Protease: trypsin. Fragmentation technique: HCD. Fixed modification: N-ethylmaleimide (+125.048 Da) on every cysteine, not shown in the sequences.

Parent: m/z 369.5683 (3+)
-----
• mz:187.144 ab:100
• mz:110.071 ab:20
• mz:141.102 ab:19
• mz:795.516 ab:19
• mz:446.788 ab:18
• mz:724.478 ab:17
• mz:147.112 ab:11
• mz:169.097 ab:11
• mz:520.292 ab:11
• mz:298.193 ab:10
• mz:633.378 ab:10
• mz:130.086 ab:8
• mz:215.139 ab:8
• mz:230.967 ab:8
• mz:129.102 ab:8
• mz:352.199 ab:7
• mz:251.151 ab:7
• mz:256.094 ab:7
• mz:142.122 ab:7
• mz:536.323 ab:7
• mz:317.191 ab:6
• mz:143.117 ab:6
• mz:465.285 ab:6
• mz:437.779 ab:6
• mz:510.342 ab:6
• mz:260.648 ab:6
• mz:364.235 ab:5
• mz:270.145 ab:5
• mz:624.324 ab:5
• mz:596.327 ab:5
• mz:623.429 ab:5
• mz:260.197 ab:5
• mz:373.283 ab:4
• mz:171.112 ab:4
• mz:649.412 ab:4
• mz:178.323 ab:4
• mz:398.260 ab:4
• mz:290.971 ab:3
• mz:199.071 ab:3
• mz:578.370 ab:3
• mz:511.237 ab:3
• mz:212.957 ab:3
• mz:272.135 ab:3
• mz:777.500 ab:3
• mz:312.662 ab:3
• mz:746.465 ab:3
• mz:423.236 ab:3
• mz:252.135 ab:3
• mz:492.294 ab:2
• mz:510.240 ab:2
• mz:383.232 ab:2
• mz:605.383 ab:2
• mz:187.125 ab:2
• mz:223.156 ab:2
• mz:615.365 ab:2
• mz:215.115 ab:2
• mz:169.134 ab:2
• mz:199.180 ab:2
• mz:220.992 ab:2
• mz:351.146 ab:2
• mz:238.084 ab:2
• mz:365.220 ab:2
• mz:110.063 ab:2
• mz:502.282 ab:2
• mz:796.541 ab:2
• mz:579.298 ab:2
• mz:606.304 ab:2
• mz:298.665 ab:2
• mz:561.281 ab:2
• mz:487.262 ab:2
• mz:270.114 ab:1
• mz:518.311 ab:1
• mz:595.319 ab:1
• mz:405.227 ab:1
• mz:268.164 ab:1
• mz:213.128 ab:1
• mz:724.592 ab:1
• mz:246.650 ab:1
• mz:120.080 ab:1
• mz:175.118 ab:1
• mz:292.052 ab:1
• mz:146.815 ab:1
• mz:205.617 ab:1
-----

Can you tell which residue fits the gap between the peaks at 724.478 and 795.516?
They sit 71.038 apart, and that matches alanine (A) (residue mass 71.037).

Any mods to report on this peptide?
No modification to report.

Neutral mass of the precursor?
Computed: 1105.683 Da. Method: (m/z − 1.00728) × 3.

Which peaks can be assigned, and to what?
y1 (147.112), y2 (260.197), y3 (373.283), y3 2+ (187.144), y4 (510.342), y5 (623.429), y6 (724.478), y7 (795.516), y7 2+ (398.260), y8 2+ (446.788), y8 3+ (298.193), b2 (215.139), b4 (383.232), y1-H2O (129.102), y1-NH3 (130.086), y7-H2O (777.500), y8-H2O 2+ (437.779), b4-H2O (365.220), internal PA-CO (141.102), internal PA (169.097), internal LH-CO (223.156), internal LH (251.151), internal PAT-H2O (252.135), internal PAT (270.145), internal TLH (352.199), internal LHL (364.235), internal ATLH (423.236), internal TLHL (465.285), internal PATLH (520.292), internal PATLHL (633.378), immonium H (110.071)

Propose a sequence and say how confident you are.
TIPATLHLIK - 99%